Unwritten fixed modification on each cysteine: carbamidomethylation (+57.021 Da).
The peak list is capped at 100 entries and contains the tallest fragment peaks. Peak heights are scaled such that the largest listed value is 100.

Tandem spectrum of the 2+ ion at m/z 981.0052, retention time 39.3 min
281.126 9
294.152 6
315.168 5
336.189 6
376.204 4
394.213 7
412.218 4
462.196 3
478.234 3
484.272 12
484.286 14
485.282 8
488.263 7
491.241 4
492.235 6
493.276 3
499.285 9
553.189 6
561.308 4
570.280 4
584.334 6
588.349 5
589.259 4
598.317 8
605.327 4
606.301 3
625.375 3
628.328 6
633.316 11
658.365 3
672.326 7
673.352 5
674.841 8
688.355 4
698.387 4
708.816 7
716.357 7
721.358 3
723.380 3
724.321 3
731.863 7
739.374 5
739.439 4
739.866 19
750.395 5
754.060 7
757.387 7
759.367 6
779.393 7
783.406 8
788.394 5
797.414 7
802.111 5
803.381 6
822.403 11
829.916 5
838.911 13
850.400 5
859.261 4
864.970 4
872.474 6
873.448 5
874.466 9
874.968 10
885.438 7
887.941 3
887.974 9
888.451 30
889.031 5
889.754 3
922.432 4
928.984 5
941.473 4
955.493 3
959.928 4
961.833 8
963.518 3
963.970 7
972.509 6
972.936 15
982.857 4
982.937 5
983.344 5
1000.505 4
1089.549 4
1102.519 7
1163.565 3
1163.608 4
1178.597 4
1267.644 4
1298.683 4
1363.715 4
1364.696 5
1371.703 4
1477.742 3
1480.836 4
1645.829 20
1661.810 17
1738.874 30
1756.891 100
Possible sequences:
1. AELKGEMLQYTVNPSIPA | secure
Theoretical neutral mass: 1959.9976 Da | Precursor mass error: -0.9 ppm | Share of listed intensity explained: 29% | Bonds covered: 10 of 17 | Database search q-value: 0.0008 | From protein: TonB dependent receptor (CCNA_03615, A0A0H3CDK2)
Annotation: {"y5": 484.272, "y6": 598.317, "y10": 1089.549, "b5": 499.285, "b6": 628.328, "b7": 759.367, "b9": 1000.505, "b10": 1163.565, "b13": 1477.742, "b13++": 739.374, "b15": 1661.810, "b16++": 887.941, "b9-NH3++": 492.235, "b12-H2O++": 673.352, "b14-NH3++": 779.393, "b15-H2O++": 822.403, "b16-H2O": 1756.891, "a9": 972.509, "internal-TVNP": 412.218}

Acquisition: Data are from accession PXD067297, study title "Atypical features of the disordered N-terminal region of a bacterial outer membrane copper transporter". The sample derives from Caulobacter vibrioides NA1000. Sample details: strain: NA1000; medium: PYE. Digestion enzyme: trypsin. MS used: timsTOF Pro.